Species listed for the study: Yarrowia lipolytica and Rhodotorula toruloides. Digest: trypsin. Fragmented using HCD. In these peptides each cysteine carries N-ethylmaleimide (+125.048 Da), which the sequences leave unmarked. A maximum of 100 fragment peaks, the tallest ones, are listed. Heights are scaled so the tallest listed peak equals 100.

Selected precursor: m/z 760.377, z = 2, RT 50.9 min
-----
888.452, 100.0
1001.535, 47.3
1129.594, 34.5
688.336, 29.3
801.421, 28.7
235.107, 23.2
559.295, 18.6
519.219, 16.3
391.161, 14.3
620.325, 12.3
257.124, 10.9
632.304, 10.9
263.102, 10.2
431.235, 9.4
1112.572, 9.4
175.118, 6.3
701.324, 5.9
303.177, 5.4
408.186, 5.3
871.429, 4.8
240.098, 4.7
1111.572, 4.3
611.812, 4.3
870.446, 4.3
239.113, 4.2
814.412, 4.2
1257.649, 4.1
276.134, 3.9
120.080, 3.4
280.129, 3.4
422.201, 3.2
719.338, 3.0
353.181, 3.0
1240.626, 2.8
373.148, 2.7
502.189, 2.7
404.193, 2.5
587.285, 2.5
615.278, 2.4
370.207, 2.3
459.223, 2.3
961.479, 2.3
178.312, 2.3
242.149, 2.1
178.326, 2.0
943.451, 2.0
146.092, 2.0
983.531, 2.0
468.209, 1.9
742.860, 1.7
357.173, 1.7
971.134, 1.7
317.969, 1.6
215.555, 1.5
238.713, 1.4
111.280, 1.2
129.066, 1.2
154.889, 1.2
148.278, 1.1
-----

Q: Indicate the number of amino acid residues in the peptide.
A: 12 amino acid residues.

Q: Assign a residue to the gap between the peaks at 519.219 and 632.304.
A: Observed difference: 113.085. Matching residue: leucine or isoleucine (L/I). Residue mass: 113.084.

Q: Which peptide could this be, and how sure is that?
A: DFQQLSLEQQQR
Reliability: 99%
Runners-up: none

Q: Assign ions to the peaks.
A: 120.080 [imm(F)], 175.118 [y1], 235.107 [a2], 242.149 [internal QL], 257.124 [internal QQ], 263.102 [b2], 276.134 [internal FQ], 303.177 [y2], 370.207 [internal QQL], 373.148 [b3-H2O], 391.161 [b3], 404.193 [internal FQQ], 431.235 [y3], 502.189 [b4-NH3], 519.219 [b4], 559.295 [y4], 615.278 [b5-NH3], 620.325 [y10-H2O²⁺], 632.304 [b5], 688.336 [y5], 701.324 [b6-H2O], 719.338 [b6], 801.421 [y6], 814.412 [b7-H2O], 870.446 [y7-H2O], 871.429 [y7-NH3], 888.452 [y7], 943.451 [b8-H2O], 983.531 [y8-H2O], 1001.535 [y8], 1112.572 [y9-NH3], 1129.594 [y9], 1240.626 [y10-NH3], 1257.649 [y10]

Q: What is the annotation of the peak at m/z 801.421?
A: Ion: y6. m/z: 801.421. Corresponds to the last 6 residues (LEQQQR), charge 1+.